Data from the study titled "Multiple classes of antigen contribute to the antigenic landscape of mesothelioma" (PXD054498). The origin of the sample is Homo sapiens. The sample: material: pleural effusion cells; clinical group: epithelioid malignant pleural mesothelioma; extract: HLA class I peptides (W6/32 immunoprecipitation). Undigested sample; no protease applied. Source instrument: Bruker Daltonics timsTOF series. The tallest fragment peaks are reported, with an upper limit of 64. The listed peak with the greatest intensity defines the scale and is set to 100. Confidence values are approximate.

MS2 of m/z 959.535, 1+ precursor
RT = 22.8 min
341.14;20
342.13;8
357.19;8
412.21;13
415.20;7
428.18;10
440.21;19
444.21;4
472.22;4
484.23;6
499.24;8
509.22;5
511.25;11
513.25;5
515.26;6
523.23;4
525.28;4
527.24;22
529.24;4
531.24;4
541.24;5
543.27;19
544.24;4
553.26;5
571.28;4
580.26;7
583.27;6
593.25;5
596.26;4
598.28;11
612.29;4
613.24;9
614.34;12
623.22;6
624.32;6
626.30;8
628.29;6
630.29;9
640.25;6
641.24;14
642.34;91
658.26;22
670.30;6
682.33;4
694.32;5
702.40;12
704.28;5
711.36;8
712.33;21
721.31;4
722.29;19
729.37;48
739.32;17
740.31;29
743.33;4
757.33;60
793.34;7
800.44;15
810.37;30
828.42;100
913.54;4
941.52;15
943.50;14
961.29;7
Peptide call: KEVGEVSVL
Assignment confidence: 99%
Modified residues: none | Chemical formula: C42H74N10O15 | Theoretical neutral mass: 958.5335 Da | Matched intensity: 26% | Source protein: Retinol dehydrogenase 10 (RDH10, Q8IZV5) | Protein's organism: Homo sapiens | Neutral mass: 958.528 Da
Peak identities: {"y(7)": 702.40, "b(5)": 543.27, "b(6)": 642.34, "b(7)": 729.37, "b(7)-H2O": 711.36, "b(7)-NH3": 712.33, "a(6)": 614.34, "precursor-H2O": 941.52}